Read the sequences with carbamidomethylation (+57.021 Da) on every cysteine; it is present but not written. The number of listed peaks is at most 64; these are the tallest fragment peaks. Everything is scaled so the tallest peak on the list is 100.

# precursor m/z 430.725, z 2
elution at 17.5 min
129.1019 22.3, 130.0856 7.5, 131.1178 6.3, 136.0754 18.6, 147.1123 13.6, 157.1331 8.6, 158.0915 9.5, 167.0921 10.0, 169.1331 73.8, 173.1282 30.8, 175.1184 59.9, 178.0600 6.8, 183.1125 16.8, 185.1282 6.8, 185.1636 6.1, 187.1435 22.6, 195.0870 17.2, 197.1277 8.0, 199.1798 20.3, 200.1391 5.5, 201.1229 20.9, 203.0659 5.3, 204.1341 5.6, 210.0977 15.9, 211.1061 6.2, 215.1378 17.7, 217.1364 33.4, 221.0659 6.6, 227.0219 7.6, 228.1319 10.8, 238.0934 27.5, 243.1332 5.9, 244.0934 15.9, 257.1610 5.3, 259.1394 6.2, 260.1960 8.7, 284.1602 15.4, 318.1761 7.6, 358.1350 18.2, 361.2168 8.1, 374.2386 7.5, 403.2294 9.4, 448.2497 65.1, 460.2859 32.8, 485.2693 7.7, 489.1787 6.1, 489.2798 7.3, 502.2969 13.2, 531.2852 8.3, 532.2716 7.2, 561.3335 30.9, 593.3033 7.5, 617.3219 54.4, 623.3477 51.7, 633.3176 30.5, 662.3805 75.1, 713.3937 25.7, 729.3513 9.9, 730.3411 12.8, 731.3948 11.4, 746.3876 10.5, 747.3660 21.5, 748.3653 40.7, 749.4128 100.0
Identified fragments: 175.1184: y1+, 633.3176: y5+, 747.3660: y6+, 730.3411: y6-NH3+, 228.1319: b2+, 729.3513: y6-H2O+, 158.0915: y1-NH3+, 403.2294: y3+, 532.2716: y4+, 211.1061: b2-NH3+, 200.1391: a2+
Assignment: LNTELDR (90%)
Mods: none
Molecular formula: C35H61N11O14
Calculated monoisotopic mass: 859.4399 Da
Intensity explained: 14%
Bond coverage: 5 of 6
Neutral mass: 859.435 Da
Order not shown by the fragments: L5-D6

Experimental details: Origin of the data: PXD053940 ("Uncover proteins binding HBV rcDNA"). Sample organism: Homo sapiens. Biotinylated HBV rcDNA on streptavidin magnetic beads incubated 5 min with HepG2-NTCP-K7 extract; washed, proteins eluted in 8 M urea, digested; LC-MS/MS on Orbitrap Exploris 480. Conditions of this sample: strain: HepG2-NTCP-K7; material: cell extract; time: 5 min; extract: streptavidin bead pull-down, urea elution. Protease used: trypsin. Peptides were fragmented with HCD and the spectra were recorded on Orbitrap Exploris 480.